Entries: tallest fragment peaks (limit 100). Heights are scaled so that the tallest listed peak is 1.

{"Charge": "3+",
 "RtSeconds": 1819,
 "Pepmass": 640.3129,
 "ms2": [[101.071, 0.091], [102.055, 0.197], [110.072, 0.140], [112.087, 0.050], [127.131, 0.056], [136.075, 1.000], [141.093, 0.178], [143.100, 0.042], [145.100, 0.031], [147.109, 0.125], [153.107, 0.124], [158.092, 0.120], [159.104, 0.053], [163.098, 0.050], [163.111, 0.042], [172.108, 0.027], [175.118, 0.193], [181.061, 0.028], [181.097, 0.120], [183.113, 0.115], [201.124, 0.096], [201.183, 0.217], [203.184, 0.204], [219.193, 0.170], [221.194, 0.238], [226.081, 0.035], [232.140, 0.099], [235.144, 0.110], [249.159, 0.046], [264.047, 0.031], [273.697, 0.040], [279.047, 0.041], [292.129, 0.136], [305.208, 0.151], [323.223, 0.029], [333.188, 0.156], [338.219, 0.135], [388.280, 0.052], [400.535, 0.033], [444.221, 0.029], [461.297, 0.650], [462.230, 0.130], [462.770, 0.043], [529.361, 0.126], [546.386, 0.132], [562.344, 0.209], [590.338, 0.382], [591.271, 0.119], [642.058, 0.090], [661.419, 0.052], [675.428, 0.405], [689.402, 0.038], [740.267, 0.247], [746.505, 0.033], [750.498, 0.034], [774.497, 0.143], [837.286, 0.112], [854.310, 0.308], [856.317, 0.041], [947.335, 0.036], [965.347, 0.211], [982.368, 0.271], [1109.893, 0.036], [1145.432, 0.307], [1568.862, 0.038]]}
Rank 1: IK[+304.2054]EVYQNC[+45.9877]EETGR, very high
Formula: C73[13C]7H131N22[15N]O27S2; Monoisotopic mass: 1917.9231 Da; Explained intensity: 61%; Cleavages seen: 11 of 12; Protein match: Uncharacterized protein (T4D_3110, A0A0V1FSQ8); Protein's organism: Trichinella pseudospiralis; Measured neutral mass: 1917.917 Da; Residues the ladder does not order: I1-K2
Annotation: 101.07 [imm Q], 102.06 [imm E], 112.09 [imm R-NH3], 136.08 [imm Y], 158.09 [y1-NH3+], 175.12 [y1+], 232.14 [y2+], 264.05 [NC[+45.9877] internal], 273.70 [b2++], 279.05 [C[+45.9877]E internal], 292.13 [YQ internal], 333.19 [y3+], 338.22 [b3++], 444.22 [y4-H2O+], 462.23 [y4+], 529.36 [b2-NH3+], 546.39 [b2+], 562.34 [K[+304.2054]E internal], 590.34 [b7++], 591.27 [y5+], 661.42 [K[+304.2054]EV internal], 675.43 [b3+], 740.27 [y6+], 746.51 [a4+], 774.50 [b4+], 837.29 [y7-NH3+], 854.31 [y7+], 965.35 [y8-NH3+], 982.37 [y8+], 1145.43 [y9+]

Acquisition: Source organism: Trichinella pseudospiralis. Sample conditions: material: excretory-secretory products of muscle larvae; time: muscle larva stage; isolates mixed: USA, Australia, Russia (2 channels each). Digestion: trypsin. The measurements were made on Q Exactive.